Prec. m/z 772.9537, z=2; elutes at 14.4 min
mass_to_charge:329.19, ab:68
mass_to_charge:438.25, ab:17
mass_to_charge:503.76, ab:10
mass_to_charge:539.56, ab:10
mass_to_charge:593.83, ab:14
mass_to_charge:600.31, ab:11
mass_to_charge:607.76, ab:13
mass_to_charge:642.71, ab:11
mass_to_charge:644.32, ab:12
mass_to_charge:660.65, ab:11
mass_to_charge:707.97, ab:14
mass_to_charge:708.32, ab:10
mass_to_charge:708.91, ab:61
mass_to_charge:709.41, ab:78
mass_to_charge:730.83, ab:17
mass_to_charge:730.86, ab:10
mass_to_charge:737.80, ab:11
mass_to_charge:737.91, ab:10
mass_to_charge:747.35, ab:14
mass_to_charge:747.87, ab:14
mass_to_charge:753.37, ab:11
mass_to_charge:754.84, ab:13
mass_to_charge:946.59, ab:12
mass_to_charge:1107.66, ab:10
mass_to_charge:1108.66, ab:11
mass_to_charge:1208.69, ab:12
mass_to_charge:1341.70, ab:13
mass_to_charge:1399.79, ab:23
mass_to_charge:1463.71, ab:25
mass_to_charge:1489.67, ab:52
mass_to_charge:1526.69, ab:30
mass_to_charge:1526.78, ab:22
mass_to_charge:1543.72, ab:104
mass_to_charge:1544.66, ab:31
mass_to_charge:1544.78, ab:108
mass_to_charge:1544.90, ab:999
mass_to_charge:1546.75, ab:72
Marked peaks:
329.19	y3 +PGR
600.31	y6 +VGD
1107.66	y11
1208.69	y12 +T
708.91	y14²⁺ +HA
438.25	b4
1399.79	y14-NH3
1544.90	parent
709.41	y14²⁺ isotope
1108.66	y11 isotope
Candidate peptides:
* KHATPVVLVVGDPGR, 0.90
Mods: none
Chemical formula: C69H117N21O19
Calculated mass: 1543.8835 Da
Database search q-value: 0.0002
From protein: Purine nucleoside phosphorylase, putative (PBANKA_1113000, A0A509ASB0)
Species: Plasmodium berghei
Precursor neutral mass: 1543.893 Da

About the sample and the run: Peptides were produced with trypsin as the protease. The peptides were measured on timsTOF Pro.